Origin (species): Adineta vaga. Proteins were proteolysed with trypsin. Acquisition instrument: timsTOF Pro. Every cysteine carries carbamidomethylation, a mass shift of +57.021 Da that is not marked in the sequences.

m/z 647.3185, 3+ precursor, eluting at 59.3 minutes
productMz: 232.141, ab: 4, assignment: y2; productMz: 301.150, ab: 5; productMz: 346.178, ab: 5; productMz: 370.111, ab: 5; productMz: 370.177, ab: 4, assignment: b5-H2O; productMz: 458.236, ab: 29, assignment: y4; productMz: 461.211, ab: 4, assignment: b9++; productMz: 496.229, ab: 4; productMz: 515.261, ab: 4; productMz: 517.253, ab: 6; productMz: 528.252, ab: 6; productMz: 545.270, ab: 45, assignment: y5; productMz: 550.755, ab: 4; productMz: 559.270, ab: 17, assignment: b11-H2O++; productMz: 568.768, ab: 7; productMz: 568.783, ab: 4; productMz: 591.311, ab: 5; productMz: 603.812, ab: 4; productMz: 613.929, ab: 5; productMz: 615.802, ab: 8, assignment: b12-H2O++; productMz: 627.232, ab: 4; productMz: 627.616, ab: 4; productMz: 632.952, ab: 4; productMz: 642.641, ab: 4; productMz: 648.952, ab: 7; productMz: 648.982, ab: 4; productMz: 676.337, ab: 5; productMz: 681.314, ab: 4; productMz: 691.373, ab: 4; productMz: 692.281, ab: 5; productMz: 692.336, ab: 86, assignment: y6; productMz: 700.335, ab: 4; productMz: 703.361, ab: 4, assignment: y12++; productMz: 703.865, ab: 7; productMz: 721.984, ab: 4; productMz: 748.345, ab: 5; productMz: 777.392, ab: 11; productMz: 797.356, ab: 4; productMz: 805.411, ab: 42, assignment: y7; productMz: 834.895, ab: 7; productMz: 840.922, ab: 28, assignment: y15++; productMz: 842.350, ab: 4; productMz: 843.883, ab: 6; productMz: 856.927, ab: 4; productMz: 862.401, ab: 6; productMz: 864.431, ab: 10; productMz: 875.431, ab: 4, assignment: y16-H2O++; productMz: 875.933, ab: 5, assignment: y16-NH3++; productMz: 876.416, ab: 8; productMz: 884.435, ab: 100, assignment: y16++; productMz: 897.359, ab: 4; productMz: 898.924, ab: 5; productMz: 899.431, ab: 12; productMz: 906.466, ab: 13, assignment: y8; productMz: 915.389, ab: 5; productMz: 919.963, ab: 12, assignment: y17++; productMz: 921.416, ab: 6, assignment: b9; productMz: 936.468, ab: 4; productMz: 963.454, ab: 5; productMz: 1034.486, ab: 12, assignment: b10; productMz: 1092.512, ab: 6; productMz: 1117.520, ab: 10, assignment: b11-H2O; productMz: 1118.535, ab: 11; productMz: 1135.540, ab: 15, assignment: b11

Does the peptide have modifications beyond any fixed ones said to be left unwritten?
No, nothing to report.

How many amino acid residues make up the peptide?
18 amino acid residues.

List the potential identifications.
{"TASAGFDRDITIFSPEGR": 0.99}

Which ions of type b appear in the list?
b9, b10 and b11.

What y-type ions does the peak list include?
y2, y4, y5, y6, y7, y8, y12, y15, y16 and y17.